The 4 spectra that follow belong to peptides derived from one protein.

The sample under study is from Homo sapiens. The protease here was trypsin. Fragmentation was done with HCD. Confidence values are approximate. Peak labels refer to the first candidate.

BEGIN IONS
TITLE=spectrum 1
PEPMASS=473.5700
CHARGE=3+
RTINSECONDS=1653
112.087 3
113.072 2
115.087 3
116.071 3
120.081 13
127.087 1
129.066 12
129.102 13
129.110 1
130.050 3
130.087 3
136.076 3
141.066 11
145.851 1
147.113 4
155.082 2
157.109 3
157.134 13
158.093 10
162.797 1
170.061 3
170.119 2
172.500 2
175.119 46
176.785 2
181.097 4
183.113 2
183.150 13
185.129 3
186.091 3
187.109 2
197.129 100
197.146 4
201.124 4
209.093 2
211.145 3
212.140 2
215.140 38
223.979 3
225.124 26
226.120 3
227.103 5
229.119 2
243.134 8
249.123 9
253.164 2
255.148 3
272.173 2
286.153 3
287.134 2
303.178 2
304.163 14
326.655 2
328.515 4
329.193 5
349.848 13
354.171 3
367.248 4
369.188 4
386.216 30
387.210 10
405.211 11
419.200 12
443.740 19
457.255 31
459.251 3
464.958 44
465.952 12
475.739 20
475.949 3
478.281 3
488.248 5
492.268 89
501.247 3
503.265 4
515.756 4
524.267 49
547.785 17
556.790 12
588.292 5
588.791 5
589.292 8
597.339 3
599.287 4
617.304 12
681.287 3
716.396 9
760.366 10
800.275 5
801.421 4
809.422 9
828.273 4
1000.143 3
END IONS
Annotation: 175.119 (y1 +R), 304.163 (y2 +E), 405.211 (y3 +T), 681.287 (y5 +EM[+15.9949]), 419.200 (y6++ +R), 475.739 (y7++ +L), 524.267 (y8++ +P), 349.848 (y8+++), 588.791 (y9++ +E), 243.134 (b2 +EL), 157.109 (y1-H2O), 158.093 (y1-NH3), 286.153 (y2-H2O), 287.134 (y2-NH3), 488.248 (y4-CH4SO), 443.740 (y7-CH4SO++), 492.268 (y8-CH4SO++), 515.756 (y8-NH3++), 556.790 (y9-CH4SO++), 225.124 (b2-H2O), 354.171 (b3-H2O), 215.140 (a2), 367.248 (int. PLR), 112.087 (immonium R-NH3)
Best hit: ELEPLREM[+15.9949]TER
Reliability: almost certain
Lower-ranked matches: -

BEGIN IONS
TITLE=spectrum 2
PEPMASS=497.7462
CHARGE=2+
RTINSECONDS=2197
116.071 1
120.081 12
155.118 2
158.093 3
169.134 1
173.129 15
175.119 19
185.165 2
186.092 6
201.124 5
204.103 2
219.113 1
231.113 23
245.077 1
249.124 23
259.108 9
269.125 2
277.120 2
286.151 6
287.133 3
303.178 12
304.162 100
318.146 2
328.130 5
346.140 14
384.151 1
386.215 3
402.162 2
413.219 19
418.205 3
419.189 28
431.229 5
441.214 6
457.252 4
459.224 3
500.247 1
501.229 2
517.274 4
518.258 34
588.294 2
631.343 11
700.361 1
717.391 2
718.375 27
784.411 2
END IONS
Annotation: 175.119 (y1 +R), 304.162 (y2 +Q[+0.9840]), 419.189 (y3 +D), 518.258 (y4 +V), 631.343 (y5 +L), 718.375 (y6 +S), 277.120 (b2 +EF), 158.093 (y1-NH3), 286.151 (y2-H2O), 287.133 (y2-NH3), 402.162 (y3-NH3), 500.247 (y4-H2O), 501.229 (y4-NH3), 700.361 (y6-H2O), 259.108 (b2-H2O), 346.140 (b3-H2O), 459.224 (b4-H2O), 249.124 (a2), 173.129 (int. SL-CO), 201.124 (int. SL), 245.077 (int. DQ[+0.9840]), 120.081 (immonium F)
Best hit: EFSLVDQ[+0.9840]R
Reliability: almost certain
Lower-ranked matches: -

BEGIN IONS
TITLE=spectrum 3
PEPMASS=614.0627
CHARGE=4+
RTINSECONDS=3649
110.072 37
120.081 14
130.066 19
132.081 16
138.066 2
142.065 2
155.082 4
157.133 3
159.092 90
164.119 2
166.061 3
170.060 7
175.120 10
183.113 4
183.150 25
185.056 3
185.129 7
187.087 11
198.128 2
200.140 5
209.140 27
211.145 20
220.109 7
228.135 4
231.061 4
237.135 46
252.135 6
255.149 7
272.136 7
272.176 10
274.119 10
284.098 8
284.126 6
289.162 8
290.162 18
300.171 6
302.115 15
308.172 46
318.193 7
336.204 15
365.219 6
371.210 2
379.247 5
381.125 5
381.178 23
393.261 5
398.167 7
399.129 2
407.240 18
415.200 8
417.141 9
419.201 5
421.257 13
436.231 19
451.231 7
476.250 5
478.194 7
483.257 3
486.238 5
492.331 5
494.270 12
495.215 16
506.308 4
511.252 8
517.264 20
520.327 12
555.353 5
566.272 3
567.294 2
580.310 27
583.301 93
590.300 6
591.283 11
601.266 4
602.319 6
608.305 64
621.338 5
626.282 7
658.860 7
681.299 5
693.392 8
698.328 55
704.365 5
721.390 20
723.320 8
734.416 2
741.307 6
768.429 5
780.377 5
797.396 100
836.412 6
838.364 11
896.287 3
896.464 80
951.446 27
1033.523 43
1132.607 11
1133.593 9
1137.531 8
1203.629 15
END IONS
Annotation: 175.120 (y1 +R), 289.162 (y2 +N), 436.231 (y3 +F), 583.301 (y4 +F), 698.328 (y5 +D), 797.396 (y6 +V), 896.464 (y7 +V), 1033.523 (y8 +H), 517.264 (y8++), 1203.629 (y10 +AV), 602.319 (y10++), 658.860 (y11++ +I), 211.145 (b2 +LP), 365.219 (b4 +PG), 608.305 (b6 +EN), 721.390 (b7 +I), 836.412 (b8 +D), 951.446 (b9 +D), 1137.531 (b10 +W), 272.136 (y2-NH3), 419.201 (y3-NH3), 566.272 (y4-NH3), 681.299 (y5-NH3), 780.377 (y6-NH3), 476.250 (b5-H2O), 590.300 (b6-H2O), 591.283 (b6-NH3), 704.365 (b7-NH3), 183.150 (a2), 580.310 (a6), 693.392 (a7), 155.082 (int. PG), 157.133 (int. IA-CO), 185.129 (int. IA), 200.140 (int. NI-CO), 209.140 (int. VH-CO), 228.135 (int. NI), 231.061 (int. DD), 237.135 (int. VH), 252.135 (int. PPG), 272.176 (int. WI-CO), 274.119 (int. DW-CO), 284.126 (int. PGE), 300.171 (int. WI), 302.115 (int. DW), 308.172 (int. AVH), 336.204 (int. VHV), 371.210 (int. WIA), 381.178 (int. PPGE), 398.167 (int. PGEN), 407.240 (int. AVHV), 415.200 (int. DWI), 417.141 (int. DDW), 421.257 (int. IAVH), 451.231 (int. HVVD), 486.238 (int. DWIA), 511.252 (int. PGENI), 626.282 (int. PGENID), 110.072 (immonium H), 120.081 (immonium F), 159.092 (immonium W)
Best hit: LPPGENIDDWIAVHVVDFFNR
Reliability: almost certain
Lower-ranked matches: -

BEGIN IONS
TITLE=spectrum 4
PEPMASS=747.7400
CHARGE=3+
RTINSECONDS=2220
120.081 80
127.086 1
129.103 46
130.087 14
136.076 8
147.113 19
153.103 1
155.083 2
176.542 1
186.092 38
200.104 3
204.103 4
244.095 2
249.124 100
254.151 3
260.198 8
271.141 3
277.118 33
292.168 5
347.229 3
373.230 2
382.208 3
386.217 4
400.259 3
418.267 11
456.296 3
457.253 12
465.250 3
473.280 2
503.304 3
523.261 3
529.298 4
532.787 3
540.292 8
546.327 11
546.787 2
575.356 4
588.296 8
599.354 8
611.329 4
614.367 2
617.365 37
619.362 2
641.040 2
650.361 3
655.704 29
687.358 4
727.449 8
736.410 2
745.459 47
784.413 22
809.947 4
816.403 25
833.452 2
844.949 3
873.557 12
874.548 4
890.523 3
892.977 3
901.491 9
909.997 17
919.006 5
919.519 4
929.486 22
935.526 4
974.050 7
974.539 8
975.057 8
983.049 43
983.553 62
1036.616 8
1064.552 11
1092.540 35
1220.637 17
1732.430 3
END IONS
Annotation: 147.113 (y1 +K), 260.198 (y2 +L), 347.229 (y3 +S), 418.267 (y4 +A), 546.327 (y5 +Q), 617.365 (y6 +A), 745.459 (y7 +K), 373.230 (y7++), 873.557 (y8 +K), 1036.616 (y9 +Y), 575.356 (y10++ +L), 983.049 (y17++), 655.704 (y17+++), 277.118 (b2 +FE), 816.403 (b7), 129.103 (y1-H2O), 130.087 (y1-NH3), 400.259 (y4-H2O), 529.298 (y5-NH3), 599.354 (y6-H2O), 727.449 (y7-H2O), 974.050 (y17-H2O++), 974.539 (y17-NH3++), 249.124 (a2), 127.086 (int. PG-CO), 155.083 (int. PG), 200.104 (int. AQ), 271.141 (int. AQA), 292.168 (int. YK), 386.217 (int. TQR), 456.296 (int. KKAQ), 540.292 (int. PGTQR), 687.358 (int. PGTQRF), 120.081 (immonium F), 136.076 (immonium Y), 983.553 (y17++ iso1)
Best hit: FEPGTQRFELYKKAQASLK
Reliability: almost certain
Lower-ranked matches: -

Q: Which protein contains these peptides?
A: MOB kinase activator 3C (MOB3C, Q70IA8).

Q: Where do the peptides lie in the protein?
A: FEPGTQRFELYKKAQASLK (21-39), LPPGENIDDWIAVHVVDFFNR (50-70), EFSLVDQR (195-202), ELEPLREMTER (203-213).

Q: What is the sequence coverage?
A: 27% coverage, from 59 of 216 residues.